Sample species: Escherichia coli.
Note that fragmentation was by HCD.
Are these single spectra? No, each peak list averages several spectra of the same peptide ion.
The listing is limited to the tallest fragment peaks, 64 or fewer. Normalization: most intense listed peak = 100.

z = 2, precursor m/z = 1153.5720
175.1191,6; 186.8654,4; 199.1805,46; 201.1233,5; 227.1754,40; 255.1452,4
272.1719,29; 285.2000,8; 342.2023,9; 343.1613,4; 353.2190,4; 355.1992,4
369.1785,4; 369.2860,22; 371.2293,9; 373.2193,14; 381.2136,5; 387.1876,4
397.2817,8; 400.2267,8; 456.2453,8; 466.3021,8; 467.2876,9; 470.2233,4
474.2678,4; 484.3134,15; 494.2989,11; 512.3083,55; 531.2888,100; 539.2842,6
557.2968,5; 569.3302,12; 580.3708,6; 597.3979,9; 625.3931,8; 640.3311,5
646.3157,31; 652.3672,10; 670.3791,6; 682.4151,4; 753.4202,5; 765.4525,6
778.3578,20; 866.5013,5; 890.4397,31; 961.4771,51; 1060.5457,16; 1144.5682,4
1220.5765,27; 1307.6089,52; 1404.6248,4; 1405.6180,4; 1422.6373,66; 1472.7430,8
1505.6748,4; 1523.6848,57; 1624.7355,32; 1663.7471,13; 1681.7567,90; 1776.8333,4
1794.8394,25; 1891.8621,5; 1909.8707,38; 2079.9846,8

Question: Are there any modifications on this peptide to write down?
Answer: Yes, it bears deamidation on N10 and carbamidomethylation on C12.

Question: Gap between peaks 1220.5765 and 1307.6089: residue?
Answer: The spacing comes out at 87.0324. That corresponds to serine (S), residue mass 87.0320.

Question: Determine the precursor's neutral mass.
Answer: In daltons, 2305.129, from (m/z − 1.00728) × 2.

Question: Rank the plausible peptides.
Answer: IIGIDLGTTN[Deamidated]SC[Carbamidomethyl]VAIMDGTTPR - secure

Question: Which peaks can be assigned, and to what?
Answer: 175.1191 (y1+) | 272.1719 (y2+) | 373.2193 (y3+) | 474.2678 (y4+) | 531.2888 (y5+) | 646.3157 (y6+) | 890.4397 (y8+) | 961.4771 (y9+) | 1060.5457 (y10+) | 1220.5765 (y11+) | 1307.6089 (y12+) | 1422.6373 (y13+) | 1523.6848 (y14+) | 1624.7355 (y15+) | 1681.7567 (y16+) | 1794.8394 (y17+) | 1909.8707 (y18+) | 2079.9846 (y20+) | 227.1754 (b2+) | 397.2817 (b4+) | 512.3083 (b5+) | 625.3931 (b6+) | 682.4151 (b7+) | 255.1452 (y2-NH3+) | 1404.6248 (y13-H2O+) | 1405.6180 (y13-NH3+) | 1505.6748 (y14-H2O+) | 1663.7471 (y16-H2O+) | 1776.8333 (y17-H2O+) | 1891.8621 (y18-H2O+) | 494.2989 (b5-H2O+) | 765.4525 (b8-H2O+) | 866.5013 (b9-H2O+) | 199.1805 (a2+) | 369.2860 (a4+) | 484.3134 (a5+) | 597.3979 (a6+) | 1144.5682 (precursor-H2O++) | 342.2023 (int IDL) | 387.1876 (int DLGT)

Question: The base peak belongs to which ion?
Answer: That's y5+ at m/z 531.2888, in other words the last 5 residues (GTTPR), charge 1+.